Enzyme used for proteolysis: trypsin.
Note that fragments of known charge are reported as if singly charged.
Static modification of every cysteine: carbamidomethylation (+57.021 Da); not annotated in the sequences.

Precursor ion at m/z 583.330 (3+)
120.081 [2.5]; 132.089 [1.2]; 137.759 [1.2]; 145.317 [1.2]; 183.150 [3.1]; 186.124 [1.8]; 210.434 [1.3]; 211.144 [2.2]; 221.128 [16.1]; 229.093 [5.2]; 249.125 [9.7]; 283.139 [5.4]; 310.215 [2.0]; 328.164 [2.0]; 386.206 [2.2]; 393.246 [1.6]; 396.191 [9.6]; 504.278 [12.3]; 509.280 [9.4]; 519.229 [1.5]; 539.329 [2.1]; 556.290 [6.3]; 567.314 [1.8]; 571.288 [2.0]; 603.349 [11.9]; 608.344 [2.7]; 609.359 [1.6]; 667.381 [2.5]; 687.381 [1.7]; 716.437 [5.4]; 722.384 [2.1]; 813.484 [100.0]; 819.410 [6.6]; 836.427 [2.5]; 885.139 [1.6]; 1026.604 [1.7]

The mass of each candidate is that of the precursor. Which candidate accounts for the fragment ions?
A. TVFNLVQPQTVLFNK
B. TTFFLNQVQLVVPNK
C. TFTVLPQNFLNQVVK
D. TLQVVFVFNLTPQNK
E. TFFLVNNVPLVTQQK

The answer is E.

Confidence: very strong
Interpreted peaks:
- 504.278: y4
- 603.349: y5
- 716.437: y6
- 813.484: y7
- 1026.604: y9
- 249.125: b2
- 396.191: b3
- 509.280: b4
- 608.344: b5
- 722.384: b6
- 836.427: b7
- 386.206: y3-NH3
- 819.410: b7-NH3
- 221.128: a2
- 183.150: internal PL-CO
- 211.144: internal PL
- 229.093: internal NN
- 310.215: internal VPL
- 328.164: internal VNN
- 667.381: internal PLVTQQ
- 120.081: imm. F